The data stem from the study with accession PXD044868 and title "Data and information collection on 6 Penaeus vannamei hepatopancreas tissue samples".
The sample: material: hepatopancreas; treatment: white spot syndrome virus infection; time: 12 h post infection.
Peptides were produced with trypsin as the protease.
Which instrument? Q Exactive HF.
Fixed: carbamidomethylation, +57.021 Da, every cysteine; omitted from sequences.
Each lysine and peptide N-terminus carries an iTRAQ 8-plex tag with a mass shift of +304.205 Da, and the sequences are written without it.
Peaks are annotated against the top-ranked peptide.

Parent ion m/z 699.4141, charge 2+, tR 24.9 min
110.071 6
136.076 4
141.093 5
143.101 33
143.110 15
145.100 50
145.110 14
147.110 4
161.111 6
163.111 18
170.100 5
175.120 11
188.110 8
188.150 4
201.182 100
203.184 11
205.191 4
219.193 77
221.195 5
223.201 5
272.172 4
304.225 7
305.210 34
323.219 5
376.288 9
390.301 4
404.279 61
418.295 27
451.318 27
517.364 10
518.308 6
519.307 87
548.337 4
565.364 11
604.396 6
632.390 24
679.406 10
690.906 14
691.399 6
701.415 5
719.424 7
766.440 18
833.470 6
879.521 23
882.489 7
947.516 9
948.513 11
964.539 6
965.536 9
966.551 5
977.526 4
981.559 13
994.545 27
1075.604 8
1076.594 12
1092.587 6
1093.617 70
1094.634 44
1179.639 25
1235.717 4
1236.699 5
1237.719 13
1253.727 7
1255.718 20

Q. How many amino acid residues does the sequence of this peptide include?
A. It has 7 residues.

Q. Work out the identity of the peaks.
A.
whole tag	305.21
a1	376.29
b1	404.28
y1	451.32
b2	519.31
y2-NH3	548.34
y2	565.36
a3	604.40
b3	632.39
y3	679.41
precursor-NH3²⁺	690.91
b4-H2O	701.42
b4	719.42
y4	766.44
b5	833.47
y5	879.52
b6	947.52
y6-NH3	977.53
y6	994.55

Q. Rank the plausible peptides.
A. VDISNNK [high]